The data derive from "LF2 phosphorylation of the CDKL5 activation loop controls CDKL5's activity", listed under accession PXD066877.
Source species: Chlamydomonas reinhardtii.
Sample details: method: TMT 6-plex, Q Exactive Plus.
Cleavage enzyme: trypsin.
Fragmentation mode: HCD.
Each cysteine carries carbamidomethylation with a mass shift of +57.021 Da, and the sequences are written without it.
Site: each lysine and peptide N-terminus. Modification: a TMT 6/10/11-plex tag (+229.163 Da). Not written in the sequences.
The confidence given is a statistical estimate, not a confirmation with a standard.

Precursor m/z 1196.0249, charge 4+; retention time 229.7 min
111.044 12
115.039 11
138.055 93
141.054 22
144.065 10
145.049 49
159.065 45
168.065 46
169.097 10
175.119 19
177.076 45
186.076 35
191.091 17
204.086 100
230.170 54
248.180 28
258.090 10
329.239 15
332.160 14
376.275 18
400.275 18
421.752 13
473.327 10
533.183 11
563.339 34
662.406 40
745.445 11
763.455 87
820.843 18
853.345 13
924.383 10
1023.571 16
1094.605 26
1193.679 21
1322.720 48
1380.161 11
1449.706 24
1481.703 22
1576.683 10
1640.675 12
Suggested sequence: VAYVTPYAVEPCM[+15.9949]QALAGGSCNR, glycosylated (about 2020 Da of glycan, composition uncertain), taking the precursor as the M+2 isotope peak - highly likely
Labelled peaks:
138.055  ox HexNAc fragment
144.065  ox HexNAc fragment
168.065  ox HexNAc-2H2O
175.119  y1
186.076  ox HexNAc-H2O
204.086  ox HexNAc
230.170  cleaved tag
258.090  int. PC
329.239  b1
332.160  int. PYA
400.275  b2
533.183  int. PCM[+15.9949]Q
563.339  b3
662.406  b4
745.445  b5-H2O
763.455  b5
1023.571  b7
1094.605  b8
1193.679  b9
1322.720  b10
1380.161  Y0^2+
1481.703  Y1^2+